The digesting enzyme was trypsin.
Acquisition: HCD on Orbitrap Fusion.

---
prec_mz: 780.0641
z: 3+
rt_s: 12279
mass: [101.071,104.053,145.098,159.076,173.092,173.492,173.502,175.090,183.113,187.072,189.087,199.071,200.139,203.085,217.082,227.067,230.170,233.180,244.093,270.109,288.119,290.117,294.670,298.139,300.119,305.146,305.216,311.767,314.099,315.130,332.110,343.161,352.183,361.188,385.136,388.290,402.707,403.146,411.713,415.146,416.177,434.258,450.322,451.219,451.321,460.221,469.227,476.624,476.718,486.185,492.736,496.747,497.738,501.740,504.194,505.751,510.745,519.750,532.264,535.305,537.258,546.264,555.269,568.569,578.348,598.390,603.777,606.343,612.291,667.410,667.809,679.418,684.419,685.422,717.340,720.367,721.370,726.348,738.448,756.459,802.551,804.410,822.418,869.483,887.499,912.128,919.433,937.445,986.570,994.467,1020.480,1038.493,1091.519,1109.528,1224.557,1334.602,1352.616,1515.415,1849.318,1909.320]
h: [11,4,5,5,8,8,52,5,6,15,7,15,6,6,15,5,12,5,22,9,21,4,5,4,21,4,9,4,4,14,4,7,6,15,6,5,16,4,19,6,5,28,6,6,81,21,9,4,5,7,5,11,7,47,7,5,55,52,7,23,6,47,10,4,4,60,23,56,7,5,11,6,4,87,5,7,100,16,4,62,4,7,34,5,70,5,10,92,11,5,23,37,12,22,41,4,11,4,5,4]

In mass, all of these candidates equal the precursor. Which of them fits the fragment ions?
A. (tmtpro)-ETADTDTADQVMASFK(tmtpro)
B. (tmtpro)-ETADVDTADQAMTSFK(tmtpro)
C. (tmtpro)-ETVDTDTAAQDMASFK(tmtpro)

A, peptide (tmtpro)-ETADTDTADQVMASFK(tmtpro). Looking at matched b and y ions, we get 16 for A, 7 for B and 7 for C.

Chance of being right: 0.99
Fragment ions: 101.07 imm(Q), 104.05 imm(M), 145.10 internal-TA-CO, 159.08 internal-AS, 173.09 internal-TA, 175.09 internal-MA-CO, 187.07 internal-AD, 189.09 internal-DT-CO, 199.07 internal-DT-H2O, 203.09 internal-MA, 217.08 internal-DT, 244.09 internal-DQ, 270.11 internal-TAD-H2O, 288.12 internal-TAD, 290.12 internal-MAS, 305.22 cleaved tag, 314.10 internal-DTD-H2O, 315.13 internal-ADQ, 332.11 internal-DTD, 343.16 internal-DQV, 403.15 internal-ADTD, 416.18 internal-TADQ, 434.26 b1, 451.32 y1, 535.31 b2, 578.35 a3, 598.39 y2, 606.34 b3, 667.41 y3-H2O, 685.42 y3, 721.37 b4, 738.45 y4-H2O, 756.46 y4, 804.41 b5-H2O, 822.42 b5, 869.48 y5-H2O, 887.50 y5, 919.43 b6-H2O, 937.45 b6, 986.57 y6, 1020.48 b7-H2O, 1038.49 b7, 1091.52 b8-H2O, 1109.53 b8, 1224.56 b9, 1334.60 b10-H2O, 1352.62 b10